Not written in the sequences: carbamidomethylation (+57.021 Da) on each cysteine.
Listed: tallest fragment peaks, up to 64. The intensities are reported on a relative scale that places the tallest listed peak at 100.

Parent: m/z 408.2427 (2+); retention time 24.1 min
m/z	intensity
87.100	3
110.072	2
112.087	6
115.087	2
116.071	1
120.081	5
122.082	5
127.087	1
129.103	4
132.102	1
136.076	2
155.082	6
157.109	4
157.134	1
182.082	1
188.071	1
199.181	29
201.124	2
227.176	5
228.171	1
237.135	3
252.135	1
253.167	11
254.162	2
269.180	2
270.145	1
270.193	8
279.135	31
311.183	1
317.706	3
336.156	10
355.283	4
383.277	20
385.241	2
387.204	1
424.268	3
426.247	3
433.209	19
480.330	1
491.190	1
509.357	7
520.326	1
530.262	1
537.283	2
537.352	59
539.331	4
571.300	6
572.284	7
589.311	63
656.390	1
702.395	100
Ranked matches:
* ILRPGPY: secure, 99%
PTMs: none
Mass error: +0.9 ppm
Bond coverage: 6 of 6
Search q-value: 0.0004
Measured neutral mass: 814.471 Da
Termini: one end was not made by the enzyme
Residues whose order the peaks leave open: none
Ion assignments:
87.100	3	n/a
110.072	2	n/a
112.087	6	immonium R-NH3
115.087	2	n/a
116.071	1	n/a
120.081	5	n/a
122.082	5	n/a
127.087	1	int. PG-CO
129.103	4	n/a
132.102	1	n/a
136.076	2	immonium Y
155.082	6	int. PG
157.109	4	n/a
157.134	1	n/a
182.082	1	y1+
188.071	1	n/a
199.181	29	a2+
201.124	2	n/a
227.176	5	b2+
228.171	1	n/a
237.135	3	n/a
252.135	1	int. PGP
253.167	11	n/a
254.162	2	int. RP
269.180	2	b5++
270.145	1	n/a
270.193	8	int. LR
279.135	31	y2+
311.183	1	int. RPG
317.706	3	b6++
336.156	10	y3+
355.283	4	a3+
383.277	20	b3+
385.241	2	n/a
387.204	1	n/a
424.268	3	int. LRPG
426.247	3	n/a
433.209	19	y4+
480.330	1	b4+
491.190	1	n/a
509.357	7	a5+
520.326	1	b5-NH3+
530.262	1	n/a
537.283	2	n/a
537.352	59	b5+
539.331	4	n/a
571.300	6	n/a
572.284	7	y5-NH3+
589.311	63	y5+
656.390	1	n/a
702.395	100	y6+

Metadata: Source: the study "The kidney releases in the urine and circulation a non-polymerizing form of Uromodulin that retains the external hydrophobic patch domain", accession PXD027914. Organism of origin: Homo sapiens. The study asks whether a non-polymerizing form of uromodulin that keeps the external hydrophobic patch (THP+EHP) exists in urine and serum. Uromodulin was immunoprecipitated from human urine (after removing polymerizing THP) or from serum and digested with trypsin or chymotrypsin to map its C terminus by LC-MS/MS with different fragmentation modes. Sample conditions: method: Orbitrap Fusion Lumos, chymotrypsin digest, EThcD. Digested with chymotrypsin. Which fragmentation method? HCD.